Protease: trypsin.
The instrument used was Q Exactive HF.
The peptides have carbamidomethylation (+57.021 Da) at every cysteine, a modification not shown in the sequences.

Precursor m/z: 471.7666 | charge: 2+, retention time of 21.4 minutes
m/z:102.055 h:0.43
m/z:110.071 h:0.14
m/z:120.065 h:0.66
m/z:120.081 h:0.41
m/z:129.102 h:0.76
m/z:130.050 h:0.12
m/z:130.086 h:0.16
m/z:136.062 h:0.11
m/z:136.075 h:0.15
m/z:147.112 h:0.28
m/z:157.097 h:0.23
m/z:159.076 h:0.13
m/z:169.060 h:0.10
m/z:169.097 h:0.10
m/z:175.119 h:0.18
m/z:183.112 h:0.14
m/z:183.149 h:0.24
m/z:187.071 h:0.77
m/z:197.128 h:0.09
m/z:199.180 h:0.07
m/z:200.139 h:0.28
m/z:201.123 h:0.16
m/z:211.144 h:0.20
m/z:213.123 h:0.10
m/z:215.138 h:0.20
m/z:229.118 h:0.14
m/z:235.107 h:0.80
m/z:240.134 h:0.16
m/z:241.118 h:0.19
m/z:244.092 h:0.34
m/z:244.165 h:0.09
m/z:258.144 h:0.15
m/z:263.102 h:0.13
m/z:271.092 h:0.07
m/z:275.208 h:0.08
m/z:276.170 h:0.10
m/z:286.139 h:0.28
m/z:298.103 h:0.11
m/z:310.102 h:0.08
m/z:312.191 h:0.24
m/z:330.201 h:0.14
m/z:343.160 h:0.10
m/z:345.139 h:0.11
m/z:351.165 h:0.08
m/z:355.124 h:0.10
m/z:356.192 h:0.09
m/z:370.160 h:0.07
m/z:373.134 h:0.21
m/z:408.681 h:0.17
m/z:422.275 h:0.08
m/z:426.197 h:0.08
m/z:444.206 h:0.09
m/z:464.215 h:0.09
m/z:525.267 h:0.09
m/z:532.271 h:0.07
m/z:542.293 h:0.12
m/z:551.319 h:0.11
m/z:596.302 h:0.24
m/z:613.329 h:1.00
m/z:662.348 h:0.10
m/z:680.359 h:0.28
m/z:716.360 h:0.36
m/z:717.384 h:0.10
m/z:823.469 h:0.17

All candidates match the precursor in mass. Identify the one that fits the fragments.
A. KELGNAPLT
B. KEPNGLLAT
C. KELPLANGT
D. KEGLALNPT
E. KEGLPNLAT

Choice A, KELGNAPLT. The b and y ions that match come to 6 for A, 3 for B, 3 for C, 3 for D and 3 for E.

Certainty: probable
Fragment matches: 102.055 is y1-18 | 120.065 is y1 | 215.138 is y2-18 | 240.134 is b2-18 | 241.118 is b2-17 | 258.144 is b2 | 312.191 is y3-18 | 330.201 is y3 | 356.192 is int LGNA | 525.267 is b5-17 | 542.293 is b5 | 596.302 is b6-17 | 613.329 is b6 | 823.469 is b8